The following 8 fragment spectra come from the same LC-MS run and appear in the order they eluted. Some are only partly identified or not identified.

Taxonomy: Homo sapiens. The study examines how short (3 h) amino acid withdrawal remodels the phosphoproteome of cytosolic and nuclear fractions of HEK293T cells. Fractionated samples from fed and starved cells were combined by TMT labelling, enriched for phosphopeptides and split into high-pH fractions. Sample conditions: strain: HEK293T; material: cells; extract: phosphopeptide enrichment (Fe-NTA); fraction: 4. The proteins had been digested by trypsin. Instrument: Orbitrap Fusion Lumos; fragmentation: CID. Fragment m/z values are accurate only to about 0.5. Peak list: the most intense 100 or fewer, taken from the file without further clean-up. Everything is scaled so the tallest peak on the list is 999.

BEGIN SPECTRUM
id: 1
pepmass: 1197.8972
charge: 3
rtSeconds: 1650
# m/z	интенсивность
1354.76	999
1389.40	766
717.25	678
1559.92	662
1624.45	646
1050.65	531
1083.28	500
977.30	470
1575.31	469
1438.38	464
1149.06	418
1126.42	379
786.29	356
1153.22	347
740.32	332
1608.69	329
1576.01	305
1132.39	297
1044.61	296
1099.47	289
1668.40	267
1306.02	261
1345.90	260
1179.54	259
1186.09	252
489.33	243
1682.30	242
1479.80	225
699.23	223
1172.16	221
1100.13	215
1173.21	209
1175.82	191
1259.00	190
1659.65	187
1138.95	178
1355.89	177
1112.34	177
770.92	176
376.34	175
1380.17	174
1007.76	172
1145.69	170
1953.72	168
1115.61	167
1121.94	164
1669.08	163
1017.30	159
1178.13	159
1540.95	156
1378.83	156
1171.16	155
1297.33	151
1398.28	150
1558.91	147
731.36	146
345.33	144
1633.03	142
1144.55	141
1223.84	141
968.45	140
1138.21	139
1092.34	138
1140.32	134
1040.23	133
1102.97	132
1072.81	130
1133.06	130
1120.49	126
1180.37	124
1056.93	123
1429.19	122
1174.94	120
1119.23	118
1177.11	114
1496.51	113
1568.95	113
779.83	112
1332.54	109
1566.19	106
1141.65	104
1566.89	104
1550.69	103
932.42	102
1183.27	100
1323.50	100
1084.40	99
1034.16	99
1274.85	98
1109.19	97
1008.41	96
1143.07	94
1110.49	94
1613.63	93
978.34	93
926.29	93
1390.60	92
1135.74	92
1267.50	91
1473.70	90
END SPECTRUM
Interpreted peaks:
  345.33 b1
  376.34 y1
  489.33 b3
  717.25 b5
  740.32 y8++
  770.92 b11-H3PO4++
  786.29 b6-H3PO4
  977.30 y12++ or y4
  1050.65 y22-H3PO4+++
  1056.93 b15++
  1072.81 b16-H3PO4++ or b22+++
  1083.28 y22+++
  1099.47 y14++
  1121.94 b16++
  1177.11 b17-H2O++
  1186.09 b17++
  1259.00 b19-H3PO4++
  1306.02 y16++
  1323.50 b20-H3PO4++
  1354.76 y17++
  1389.40 y18-H3PO4++
  1438.38 y18++
  1479.80 y8
  1559.92 b22-H3PO4++
  1575.31 y22-H3PO4++
  1608.69 b22++
  1624.45 y22++
  1953.72 y12
Interpretation: (+229.16)-N(+0.98)GSLDS(+79.97)PGK(+229.16)QDTEEDEEEDEK(+229.16)DK(+229.16) (80%)

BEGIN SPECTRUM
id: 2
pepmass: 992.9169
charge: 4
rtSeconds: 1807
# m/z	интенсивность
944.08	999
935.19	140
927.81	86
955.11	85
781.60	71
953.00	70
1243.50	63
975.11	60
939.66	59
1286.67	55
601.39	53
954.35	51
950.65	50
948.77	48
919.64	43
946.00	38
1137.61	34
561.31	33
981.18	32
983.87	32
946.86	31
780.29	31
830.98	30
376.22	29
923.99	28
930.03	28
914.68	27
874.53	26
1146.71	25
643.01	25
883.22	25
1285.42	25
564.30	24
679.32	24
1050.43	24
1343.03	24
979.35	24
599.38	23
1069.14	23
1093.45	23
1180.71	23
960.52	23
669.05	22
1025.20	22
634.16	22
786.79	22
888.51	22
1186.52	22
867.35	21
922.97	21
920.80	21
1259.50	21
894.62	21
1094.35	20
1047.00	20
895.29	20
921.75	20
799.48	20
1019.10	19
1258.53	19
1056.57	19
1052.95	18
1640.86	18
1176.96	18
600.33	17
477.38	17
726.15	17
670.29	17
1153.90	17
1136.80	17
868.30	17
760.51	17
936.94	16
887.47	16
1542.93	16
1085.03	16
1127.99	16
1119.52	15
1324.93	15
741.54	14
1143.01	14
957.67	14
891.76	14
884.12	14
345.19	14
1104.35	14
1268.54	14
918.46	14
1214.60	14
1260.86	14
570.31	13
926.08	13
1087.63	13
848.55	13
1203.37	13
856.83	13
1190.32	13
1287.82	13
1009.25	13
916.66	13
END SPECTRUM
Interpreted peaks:
  376.22 y1
  561.31 b3
  564.30 y3
  599.38 y9++
  679.32 y4
  780.29 y5
  830.98 y13++
  867.35 y6
  874.53 y14++
  930.03 b18-H3PO4++
  1050.43 y8-H2O
  1093.45 b9
Interpretation: (+229.16)-YPAPSSSSSSSSSSSSSS(+79.97)PS(+79.97)SVNYSESNSTDSTK(+229.16) selected as M+1 (10%); else (+229.16)-YPAPSSSSSSSSSSSSSS(+79.97)PSS(+79.97)VNYSESNSTDSTK(+229.16) selected as M+1 (10%); else (+229.16)-YPAPSSSSSSSSS(+79.97)SSSSS(+79.97)PSSVNYSESNSTDSTK(+229.16) selected as M+1 (10%); else (+229.16)-YPAPSSSSSSSSSSSS(+79.97)SS(+79.97)PSSVNYSESNSTDSTK(+229.16) selected as M+1 (10%)
The fragments leave the site open.

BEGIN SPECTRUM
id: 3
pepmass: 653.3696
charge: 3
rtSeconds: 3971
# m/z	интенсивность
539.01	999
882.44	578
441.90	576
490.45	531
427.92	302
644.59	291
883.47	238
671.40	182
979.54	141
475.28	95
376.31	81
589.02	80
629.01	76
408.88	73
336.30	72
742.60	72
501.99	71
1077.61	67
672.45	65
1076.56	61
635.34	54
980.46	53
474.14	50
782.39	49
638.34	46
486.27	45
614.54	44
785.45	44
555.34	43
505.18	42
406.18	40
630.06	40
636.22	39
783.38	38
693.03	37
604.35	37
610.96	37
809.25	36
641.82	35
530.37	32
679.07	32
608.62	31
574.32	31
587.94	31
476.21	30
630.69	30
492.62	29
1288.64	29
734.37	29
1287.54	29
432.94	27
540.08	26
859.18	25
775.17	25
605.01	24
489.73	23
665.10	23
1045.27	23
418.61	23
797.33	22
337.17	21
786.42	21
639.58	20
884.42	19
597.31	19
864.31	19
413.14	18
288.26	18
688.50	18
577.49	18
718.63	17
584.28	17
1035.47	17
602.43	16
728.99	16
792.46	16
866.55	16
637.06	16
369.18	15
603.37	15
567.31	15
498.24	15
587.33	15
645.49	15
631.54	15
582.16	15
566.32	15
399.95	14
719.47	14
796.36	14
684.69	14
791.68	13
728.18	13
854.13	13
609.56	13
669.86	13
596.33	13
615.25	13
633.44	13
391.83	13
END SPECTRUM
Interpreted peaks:
  376.31 y1
  441.90 y6++ or b6++
  474.14 b2
  475.28 y2
  476.21 y2 iso1
  490.45 y7++ or b7++
  539.01 y8++ or b8++
  574.32 y3
  644.59 b10++
  671.40 y4
  672.45 y4 iso1
  882.44 y6 or b6
  979.54 y7 or b7
  1287.54 b10
  1288.64 b10 iso1
Interpretation: (+229.16)-EDEIS(-18.01)PPPPNPVVK(+229.16) (70%); else (+229.16)-EDE(-18.01)ISPPPPNPVVK(+229.16) (5%); else (+229.16)-ED(-18.01)EISPPPPNPVVK(+229.16) (5%)
The fragments leave the site open.

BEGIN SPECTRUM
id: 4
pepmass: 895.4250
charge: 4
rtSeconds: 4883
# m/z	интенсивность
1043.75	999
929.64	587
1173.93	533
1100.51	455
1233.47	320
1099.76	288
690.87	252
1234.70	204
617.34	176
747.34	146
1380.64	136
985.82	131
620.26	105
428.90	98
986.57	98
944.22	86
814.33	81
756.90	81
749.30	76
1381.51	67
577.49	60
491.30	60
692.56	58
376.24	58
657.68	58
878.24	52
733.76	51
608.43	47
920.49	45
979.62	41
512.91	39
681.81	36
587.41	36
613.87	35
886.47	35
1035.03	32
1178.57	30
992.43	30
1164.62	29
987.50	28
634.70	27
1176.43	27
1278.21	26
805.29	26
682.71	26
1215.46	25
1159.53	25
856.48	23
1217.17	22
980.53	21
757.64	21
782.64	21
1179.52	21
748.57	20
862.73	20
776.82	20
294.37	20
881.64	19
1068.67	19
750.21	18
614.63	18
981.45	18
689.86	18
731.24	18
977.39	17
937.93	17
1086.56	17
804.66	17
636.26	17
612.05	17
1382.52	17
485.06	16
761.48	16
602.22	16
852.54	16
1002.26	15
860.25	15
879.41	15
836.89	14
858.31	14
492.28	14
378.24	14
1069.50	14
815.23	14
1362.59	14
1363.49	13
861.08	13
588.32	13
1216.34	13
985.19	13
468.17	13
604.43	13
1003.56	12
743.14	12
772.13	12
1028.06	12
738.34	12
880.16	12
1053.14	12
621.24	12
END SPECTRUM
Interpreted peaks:
  376.24 y1
  428.90 b4++
  491.30 y2
  492.28 y2 iso1
  512.91 b6++
  577.49 b7++
  587.41 b1
  588.32 b1 iso1
  617.34 y9++
  620.26 y3
  621.24 y3 iso1
  690.87 y10++
  747.34 y11++
  749.30 y4
  750.21 y4 iso1
  756.90 b10++
  814.33 b11++
  856.48 b4
  878.24 y5
  879.41 y5 iso1
  920.49 b13-H2O++
  929.64 b13++
  985.82 b14++
  992.43 y6
  1043.75 b15++
  1100.51 b16++
  1159.53 y8-NH3
  1164.62 b17-H2O++
  1173.93 b17++
  1176.43 y8
  1215.46 y9-H2O
  1216.34 y9-H2O iso1
  1233.47 y9
  1278.21 y20++
  1380.64 y10
  1381.51 y10 iso1
Interpretation: (+229.16)-K(+229.16)PATPAEDDEDDDIDLFGS(-18.01)DNEEEDK(+229.16) (75%); else (+229.16)-K(+229.16)PATPAEDDEDDDIDLFGSD(-18.01)NEEEDK(+229.16) (10%)
The fragments leave the site open.

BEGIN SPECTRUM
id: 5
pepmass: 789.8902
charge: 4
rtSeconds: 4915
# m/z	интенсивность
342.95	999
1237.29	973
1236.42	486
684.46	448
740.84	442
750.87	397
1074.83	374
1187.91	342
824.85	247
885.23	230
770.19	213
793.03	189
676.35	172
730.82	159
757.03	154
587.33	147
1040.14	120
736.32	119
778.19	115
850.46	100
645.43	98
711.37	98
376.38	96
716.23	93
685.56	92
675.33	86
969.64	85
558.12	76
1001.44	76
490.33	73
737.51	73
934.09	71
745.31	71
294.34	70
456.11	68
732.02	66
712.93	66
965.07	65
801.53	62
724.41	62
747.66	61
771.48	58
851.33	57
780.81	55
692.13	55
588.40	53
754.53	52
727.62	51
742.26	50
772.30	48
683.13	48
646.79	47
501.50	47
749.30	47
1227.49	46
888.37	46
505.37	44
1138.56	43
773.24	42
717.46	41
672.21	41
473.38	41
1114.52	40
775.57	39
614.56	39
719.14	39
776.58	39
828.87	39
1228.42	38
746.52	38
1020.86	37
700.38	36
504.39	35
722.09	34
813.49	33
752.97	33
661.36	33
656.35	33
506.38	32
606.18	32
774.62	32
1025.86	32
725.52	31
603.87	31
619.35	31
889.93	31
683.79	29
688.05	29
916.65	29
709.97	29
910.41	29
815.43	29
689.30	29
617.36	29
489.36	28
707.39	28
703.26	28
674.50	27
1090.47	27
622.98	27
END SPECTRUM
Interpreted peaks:
  342.95 y4++
  376.38 y1
  587.33 y3
  588.40 y3 iso1
  645.43 y9++
  684.46 y4
  685.56 y4 iso1
  793.03 b10++
  801.53 b5
  813.49 y5
  850.46 b11++
  885.23 b12-H3PO4++
  1001.44 b7
  1040.14 b14++
  1074.83 b15-H3PO4++
  1187.91 b17-H3PO4++
  1236.42 b18-H3PO4++ or b17++
Interpretation: (+229.16)-EELAEAEIIK(+229.16)DS(+79.97)PDS(+79.97)PEPPNK(+229.16) selected as M+1 (99%)

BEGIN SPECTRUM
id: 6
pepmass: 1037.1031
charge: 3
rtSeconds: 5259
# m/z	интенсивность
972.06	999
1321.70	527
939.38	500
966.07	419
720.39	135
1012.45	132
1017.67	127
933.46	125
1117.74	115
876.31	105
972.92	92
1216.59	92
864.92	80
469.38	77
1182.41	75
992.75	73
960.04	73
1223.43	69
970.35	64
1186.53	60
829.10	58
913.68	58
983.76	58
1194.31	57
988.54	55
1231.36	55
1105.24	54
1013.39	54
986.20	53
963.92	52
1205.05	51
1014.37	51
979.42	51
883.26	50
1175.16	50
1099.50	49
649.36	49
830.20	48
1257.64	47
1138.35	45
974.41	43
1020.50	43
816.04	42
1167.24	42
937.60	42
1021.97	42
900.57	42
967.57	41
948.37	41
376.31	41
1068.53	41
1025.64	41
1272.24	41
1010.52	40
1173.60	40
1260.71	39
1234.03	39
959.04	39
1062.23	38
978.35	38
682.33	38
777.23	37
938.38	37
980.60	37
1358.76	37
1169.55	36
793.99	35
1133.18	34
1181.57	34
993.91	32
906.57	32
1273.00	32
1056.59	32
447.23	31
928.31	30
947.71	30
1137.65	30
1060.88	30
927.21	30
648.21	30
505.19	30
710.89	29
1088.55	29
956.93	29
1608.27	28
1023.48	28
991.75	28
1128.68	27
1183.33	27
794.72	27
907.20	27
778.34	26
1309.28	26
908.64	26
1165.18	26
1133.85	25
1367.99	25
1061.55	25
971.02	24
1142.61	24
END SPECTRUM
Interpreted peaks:
  376.31 y1
  505.19 y2
  649.36 y4
  682.33 b10-H3PO4++
  710.89 b11-H3PO4++
  720.39 y5
  777.23 b5
  876.31 b6
  883.26 y6
  956.93 b15-H3PO4++
  970.35 y7
  1023.48 b7
  1099.50 y8
  1117.74 y17++ or y18-H3PO4++
  1138.35 b8
  1186.53 y9
  1257.64 y10
Interpretation: (+229.16)-GIS(+79.97)PIVFDRS(+79.97)GS(+79.97)S(+79.97)ASESYAGSEK(+229.16) (90%)

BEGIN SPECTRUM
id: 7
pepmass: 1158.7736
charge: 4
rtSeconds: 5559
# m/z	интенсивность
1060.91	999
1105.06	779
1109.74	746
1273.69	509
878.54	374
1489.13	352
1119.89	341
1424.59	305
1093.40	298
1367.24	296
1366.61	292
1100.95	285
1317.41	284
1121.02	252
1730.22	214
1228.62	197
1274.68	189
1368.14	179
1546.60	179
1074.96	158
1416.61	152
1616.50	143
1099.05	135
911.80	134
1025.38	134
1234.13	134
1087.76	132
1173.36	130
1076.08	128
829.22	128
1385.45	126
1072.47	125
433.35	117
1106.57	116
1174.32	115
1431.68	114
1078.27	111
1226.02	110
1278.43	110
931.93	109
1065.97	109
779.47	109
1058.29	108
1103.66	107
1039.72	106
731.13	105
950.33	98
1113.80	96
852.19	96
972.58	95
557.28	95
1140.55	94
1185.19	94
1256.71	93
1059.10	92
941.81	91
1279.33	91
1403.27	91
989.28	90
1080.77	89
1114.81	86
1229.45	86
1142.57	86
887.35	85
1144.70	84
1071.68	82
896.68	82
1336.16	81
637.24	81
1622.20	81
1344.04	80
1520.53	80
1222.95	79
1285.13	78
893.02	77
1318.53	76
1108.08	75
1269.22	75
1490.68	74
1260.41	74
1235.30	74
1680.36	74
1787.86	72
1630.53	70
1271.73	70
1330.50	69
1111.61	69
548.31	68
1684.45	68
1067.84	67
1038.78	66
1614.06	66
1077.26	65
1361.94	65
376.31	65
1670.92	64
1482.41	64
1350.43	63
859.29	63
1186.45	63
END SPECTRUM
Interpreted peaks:
  376.31 y1
  433.35 y2
  548.31 y3
  557.28 b3
  779.47 y12-H3PO4++
  829.22 y5
  893.02 y13++
  950.33 y14++
  1058.29 y7
  1059.10 y7 iso1
  1074.96 b19++
  1142.57 b9-H2O
  1173.36 y8
  1174.32 y8 iso1
  1256.71 b10-NH3
  1269.22 y18-H2O++
  1273.69 b10
  1274.68 b10 iso1
  1278.43 y18++ or y19-H3PO4++
  1317.41 b21++
  1336.16 y20-H3PO4++
  1366.61 b22++
  1385.45 y20++
  1424.59 b23++
  1431.68 b12
  1489.13 b24++
  1520.53 y23++
  1546.60 b25++
  1616.50 b27-H3PO4++
  1670.92 y26-H2O++
  1730.22 b28++
Interpretation: (+229.16)-DVISNTSDVIGTC(+57.02)EAADVAQK(+229.16)VDEDS(+79.97)AEDTQS(+79.97)NDGK(+229.16) selected as M+1 (65%); else (+229.16)-DVISNTSDVIGTC(+57.02)EAADVAQ(+0.98)K(+229.16)VDEDS(+79.97)AEDTQS(+79.97)NDGK(+229.16) (20%); else (+229.16)-DVISNTSDVIGTC(+57.02)EAADVAQK(+229.16)VDEDSAEDT(+79.97)QS(+79.97)NDGK(+229.16) selected as M+1 (5%)

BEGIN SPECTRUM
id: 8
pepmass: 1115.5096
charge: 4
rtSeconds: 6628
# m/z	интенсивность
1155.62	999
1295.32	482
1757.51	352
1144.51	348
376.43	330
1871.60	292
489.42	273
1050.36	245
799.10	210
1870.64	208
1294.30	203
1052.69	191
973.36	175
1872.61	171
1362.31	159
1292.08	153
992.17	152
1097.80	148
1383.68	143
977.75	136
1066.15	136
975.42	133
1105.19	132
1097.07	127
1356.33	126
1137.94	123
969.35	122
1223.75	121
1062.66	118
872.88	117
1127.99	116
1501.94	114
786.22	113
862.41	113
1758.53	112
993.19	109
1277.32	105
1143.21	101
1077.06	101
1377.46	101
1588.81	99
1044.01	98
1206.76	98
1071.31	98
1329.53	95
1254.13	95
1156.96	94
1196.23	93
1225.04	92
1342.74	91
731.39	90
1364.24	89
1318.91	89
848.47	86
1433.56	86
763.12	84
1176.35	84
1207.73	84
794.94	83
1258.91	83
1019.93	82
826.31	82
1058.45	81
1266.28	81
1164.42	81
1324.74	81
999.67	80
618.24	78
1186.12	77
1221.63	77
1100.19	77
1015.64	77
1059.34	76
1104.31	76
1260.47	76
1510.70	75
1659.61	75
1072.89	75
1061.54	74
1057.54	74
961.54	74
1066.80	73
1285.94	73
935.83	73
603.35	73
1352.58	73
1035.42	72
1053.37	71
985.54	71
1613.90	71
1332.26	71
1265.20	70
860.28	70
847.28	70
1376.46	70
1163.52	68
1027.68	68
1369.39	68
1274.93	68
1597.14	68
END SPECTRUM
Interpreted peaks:
  376.43 y1
  489.42 y2
  731.39 y4
  860.28 y5
  961.54 y6
  975.42 b6
  1057.54 y7-NH3
  1104.31 b7
  1137.94 b17++
  1342.74 b21-H3PO4++
  1433.56 y23++
  1757.51 y29-H3PO4++
  1870.64 b13
  1871.60 b13 iso1
Interpretation: (+229.16)-TFQQIQEEEDDDYPGSYS(+79.97)PQDPS(+79.97)AGPLLTEELIK(+229.16) selected as M+1 (40%); else (+229.16)-TFQQIQEEEDDDYPGS(+79.97)YS(+79.97)PQDPSAGPLLTEELIK(+229.16) selected as M+1 (30%); else (+229.16)-TFQQIQEEEDDDYPGSY(+79.97)S(+79.97)PQDPSAGPLLTEELIK(+229.16) selected as M+1 (5%); else (+229.16)-TFQQIQEEEDDDYPGS(+79.97)YSPQDPS(+79.97)AGPLLTEELIK(+229.16) selected as M+1 (5%)
The fragments leave the site open.